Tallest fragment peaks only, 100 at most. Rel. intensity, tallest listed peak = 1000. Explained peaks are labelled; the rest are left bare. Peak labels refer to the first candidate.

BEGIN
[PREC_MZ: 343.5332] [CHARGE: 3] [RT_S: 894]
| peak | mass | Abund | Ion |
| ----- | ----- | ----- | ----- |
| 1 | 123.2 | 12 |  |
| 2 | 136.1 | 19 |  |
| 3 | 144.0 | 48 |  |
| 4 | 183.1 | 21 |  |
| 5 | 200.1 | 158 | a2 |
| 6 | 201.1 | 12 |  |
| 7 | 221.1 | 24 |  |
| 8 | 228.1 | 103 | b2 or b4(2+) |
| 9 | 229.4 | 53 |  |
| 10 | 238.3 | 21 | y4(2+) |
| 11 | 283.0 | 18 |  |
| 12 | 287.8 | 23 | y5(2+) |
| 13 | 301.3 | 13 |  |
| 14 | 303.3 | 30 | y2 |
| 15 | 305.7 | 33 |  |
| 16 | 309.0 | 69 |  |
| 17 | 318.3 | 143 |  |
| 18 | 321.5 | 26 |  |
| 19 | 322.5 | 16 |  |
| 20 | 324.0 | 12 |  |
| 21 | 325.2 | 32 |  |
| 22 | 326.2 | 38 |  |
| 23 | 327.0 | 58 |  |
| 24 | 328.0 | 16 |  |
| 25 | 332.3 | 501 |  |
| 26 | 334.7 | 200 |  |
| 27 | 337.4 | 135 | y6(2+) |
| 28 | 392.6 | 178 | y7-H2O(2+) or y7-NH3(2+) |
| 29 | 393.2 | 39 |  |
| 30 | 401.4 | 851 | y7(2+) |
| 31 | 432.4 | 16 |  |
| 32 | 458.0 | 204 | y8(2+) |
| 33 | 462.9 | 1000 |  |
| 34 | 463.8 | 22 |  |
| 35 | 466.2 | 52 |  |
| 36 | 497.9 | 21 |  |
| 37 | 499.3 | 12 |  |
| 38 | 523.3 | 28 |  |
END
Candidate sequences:
  NLQVVGDKR (confidence 0.98)
PTMs: none | Chemical formula: C43H77N15O14 | Monoisotopic mass: 1027.5774 Da | Matched intensity: 40% | Bonds covered: 6 of 8 | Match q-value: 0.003 | Neutral mass: 1027.578 Da | Stretches of unproven order: G6-D7, K8-R9

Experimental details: The sample: run type: fraction series; organism: Methanosaeta and Candidatus Velamenicoccus archaeovorus (enrichment culture); material: cells; medium: methanogenic medium with limonene as carbon source; extract: 10 000 S pellet (10kS cells); fraction: gel slice 02. The proteins underwent trypsin digestion. Instrument = LTQ Orbitrap Velos; fragmentation = CID. Fragments were measured at unit resolution, so match them within 0.5 m/z.